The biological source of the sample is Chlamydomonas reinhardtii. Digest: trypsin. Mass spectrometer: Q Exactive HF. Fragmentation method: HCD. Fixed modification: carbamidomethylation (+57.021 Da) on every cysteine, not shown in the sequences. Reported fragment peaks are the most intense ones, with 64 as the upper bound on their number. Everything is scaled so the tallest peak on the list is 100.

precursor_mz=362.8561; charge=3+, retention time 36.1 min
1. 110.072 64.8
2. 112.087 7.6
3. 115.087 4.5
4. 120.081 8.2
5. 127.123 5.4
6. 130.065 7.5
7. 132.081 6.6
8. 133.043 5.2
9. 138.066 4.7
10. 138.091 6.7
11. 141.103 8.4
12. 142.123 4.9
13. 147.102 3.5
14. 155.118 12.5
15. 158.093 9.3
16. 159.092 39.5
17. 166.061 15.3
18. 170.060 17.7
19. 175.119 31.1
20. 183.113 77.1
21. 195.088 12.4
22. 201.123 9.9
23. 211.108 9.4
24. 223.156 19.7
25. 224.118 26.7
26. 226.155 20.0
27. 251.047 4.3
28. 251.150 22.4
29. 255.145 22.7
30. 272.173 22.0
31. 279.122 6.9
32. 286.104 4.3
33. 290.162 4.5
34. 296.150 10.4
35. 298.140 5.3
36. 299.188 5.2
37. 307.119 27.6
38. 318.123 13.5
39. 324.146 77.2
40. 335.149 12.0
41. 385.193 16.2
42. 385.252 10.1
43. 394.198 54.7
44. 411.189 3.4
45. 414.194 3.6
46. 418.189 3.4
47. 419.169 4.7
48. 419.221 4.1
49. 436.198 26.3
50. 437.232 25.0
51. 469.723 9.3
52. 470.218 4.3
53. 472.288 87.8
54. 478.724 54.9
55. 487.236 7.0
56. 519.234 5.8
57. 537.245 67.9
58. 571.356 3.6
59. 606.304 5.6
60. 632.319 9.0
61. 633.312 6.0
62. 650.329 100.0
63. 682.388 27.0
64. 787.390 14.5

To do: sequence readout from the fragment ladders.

At charge 3+, a precursor m/z of 362.8561 gives a neutral mass of 1085.546 Da.

Stepping through the y ions from the C-terminus, beginning from water plus a proton (19.018):
y1 175.119: +156.101 = R
y2 335.149: +160.030 = C(+57.02)
y3 436.198: +101.049 = T
y4 537.245: +101.047 = T
y5 650.329: +113.084 = L/I
y6 787.390: +137.061 = H
Final y -> MH+: 299.16 = possibly L/I + W (order not shown)

The steps fix [299.16]HLTTCR, where a mass stands for residues that they leave open. L is written for L/I.

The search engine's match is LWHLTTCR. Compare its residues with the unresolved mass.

299.16: LW, 299.163 by calculation
Its calculated mass is 1085.544 Da, and the precursor gives 1085.546.

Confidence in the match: almost certain
Marked peaks: 110.072 is imm H; 112.087 is imm R-NH3; 133.043 is imm C(cam); 158.093 is y(1)-NH3; 159.092 is imm W; 175.119 is y(1); 223.156 is int HL-CO; 251.150 is int HL; 272.173 is a(2); 296.150 is int WH-CO; 318.123 is y(2)-NH3; 324.146 is int WH; 335.149 is y(2); 385.193 is y(6)-H2O++; 394.198 is y(6)++; 418.189 is y(3)-H2O; 419.169 is y(3)-NH3; 419.221 is b(3)-H2O; 436.198 is y(3); 437.232 is b(3); 478.724 is y(7)-NH3++; 487.236 is y(7)++; 519.234 is y(4)-H2O; 537.245 is y(4); 632.319 is y(5)-H2O; 650.329 is y(5); 787.390 is y(6)